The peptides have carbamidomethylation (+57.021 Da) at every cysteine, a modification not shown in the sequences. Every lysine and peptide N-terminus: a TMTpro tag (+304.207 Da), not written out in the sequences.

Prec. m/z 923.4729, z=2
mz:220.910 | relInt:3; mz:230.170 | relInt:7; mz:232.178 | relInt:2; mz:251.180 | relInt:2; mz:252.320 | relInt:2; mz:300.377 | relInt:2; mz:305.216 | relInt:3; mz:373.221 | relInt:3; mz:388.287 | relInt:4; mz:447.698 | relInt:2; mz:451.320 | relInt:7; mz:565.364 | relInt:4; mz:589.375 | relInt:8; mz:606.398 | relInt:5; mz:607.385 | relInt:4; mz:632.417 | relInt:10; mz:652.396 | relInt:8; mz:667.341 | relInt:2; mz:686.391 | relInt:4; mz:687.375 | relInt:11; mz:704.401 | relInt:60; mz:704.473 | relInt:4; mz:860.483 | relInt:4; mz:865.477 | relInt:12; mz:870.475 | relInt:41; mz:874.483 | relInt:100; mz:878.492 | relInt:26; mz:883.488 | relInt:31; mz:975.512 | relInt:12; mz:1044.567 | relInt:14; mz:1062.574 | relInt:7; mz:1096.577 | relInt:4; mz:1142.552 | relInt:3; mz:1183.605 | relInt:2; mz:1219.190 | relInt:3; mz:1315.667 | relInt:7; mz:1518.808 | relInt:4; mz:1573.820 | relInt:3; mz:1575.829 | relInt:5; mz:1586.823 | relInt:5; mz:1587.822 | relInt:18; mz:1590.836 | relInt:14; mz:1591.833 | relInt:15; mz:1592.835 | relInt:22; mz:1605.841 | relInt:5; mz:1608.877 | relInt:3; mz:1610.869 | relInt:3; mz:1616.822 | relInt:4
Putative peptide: QRDPS(ph)PESNK (0.99)
Calculated mass: 1844.9279 Da; Precursor error: +1.8 ppm; Cleavages seen: 6 of 9; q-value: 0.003; Source protein: Polyhomeotic-like protein 3 (PHC3, Q8NDX5); Location: 259-268; Peptide ends: one end was not made by the enzyme
Assignments:
y1 +K: 451.320
y2 +N: 565.364
y3 +S: 652.396
y5 +PE: 878.492
y7 +PS(ph): 1142.552
b2 +QR: 589.375
b3 +D: 704.401
y5-H2O: 860.483
y7-H3PO4: 1044.567
b3-H2O: 686.391
b3-NH3: 687.375
b5-H3PO4: 870.475
b7-H3PO4: 1096.577
b8-H3PO4: 1183.605
p-H3PO4^2+: 874.483
whole tag: 305.216

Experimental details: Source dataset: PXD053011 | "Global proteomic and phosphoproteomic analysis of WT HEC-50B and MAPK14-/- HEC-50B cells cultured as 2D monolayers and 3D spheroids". Sample: Homo sapiens. Experimental condition: strain: HEC-50B; material: cells; time: 12 days culture; extract: phosphopeptides (Fe-NTA enrichment); mixed conditions: wild type and MAPK14 knockout, 2D monolayer and 3D spheroid; fraction: 3. Digestion enzyme: trypsin. Spectra from Orbitrap Exploris 480, fragmentation method HCD.